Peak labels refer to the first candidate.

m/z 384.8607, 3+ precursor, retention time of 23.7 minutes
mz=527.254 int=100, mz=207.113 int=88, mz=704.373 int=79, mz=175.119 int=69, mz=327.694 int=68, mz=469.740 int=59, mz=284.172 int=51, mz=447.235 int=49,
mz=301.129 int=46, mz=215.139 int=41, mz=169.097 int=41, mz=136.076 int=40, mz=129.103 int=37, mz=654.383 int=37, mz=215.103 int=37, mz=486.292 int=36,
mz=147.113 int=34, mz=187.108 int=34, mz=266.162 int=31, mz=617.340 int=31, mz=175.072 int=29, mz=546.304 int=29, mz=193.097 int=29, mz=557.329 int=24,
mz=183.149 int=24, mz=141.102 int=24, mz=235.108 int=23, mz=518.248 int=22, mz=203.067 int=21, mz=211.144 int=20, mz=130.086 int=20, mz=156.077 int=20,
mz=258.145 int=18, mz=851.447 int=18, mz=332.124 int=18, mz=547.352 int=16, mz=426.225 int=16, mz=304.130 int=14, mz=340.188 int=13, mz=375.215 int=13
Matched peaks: y9²⁺ = 527.25 | SF-CO internal = 207.11 | y6 = 704.37 | y8²⁺ = 469.74 | y2 = 284.17 | y3 = 447.24 | YH internal = 301.13 | immonium Y = 136.08 | y1-H2O = 129.10 | b2 = 215.10 | y1 = 147.11 | a2 = 187.11 | y2-H2O = 266.16 | y5 = 617.34 | DS-CO internal = 175.07 | y4 = 546.30 | SF internal = 235.11 | y9-H2O²⁺ = 518.25 | DS internal = 203.07 | y1-NH3 = 130.09 | SAV internal = 258.15 | y7 = 851.45 | y7²⁺ = 426.23
Putative peptide: VDSFSAVYHK, probability 0.99
Mods: none; Calculated monoisotopic mass: 1151.5611 Da; Error: -0.7 ppm; Matched intensity: 64%; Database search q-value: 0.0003; From protein: Small ribosomal subunit protein eS7 (rps7, Q54I41); Organism: Dictyostelium discoideum; Observed mass: 1151.560 Da; Residues whose order the peaks leave open: none

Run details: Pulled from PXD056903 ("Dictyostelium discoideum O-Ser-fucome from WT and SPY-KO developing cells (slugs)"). The sample material stems from Dictyostelium discoideum. Conditions of this sample: strain: AX3; genotype: wild type; treatment: immunoprecipitation with anti-O-Ser-fucose antibody; extract: anti-FOS immunoprecipitate. The peptides come from proteins digested with trypsin. Acquisition: HCD on Q Exactive Plus.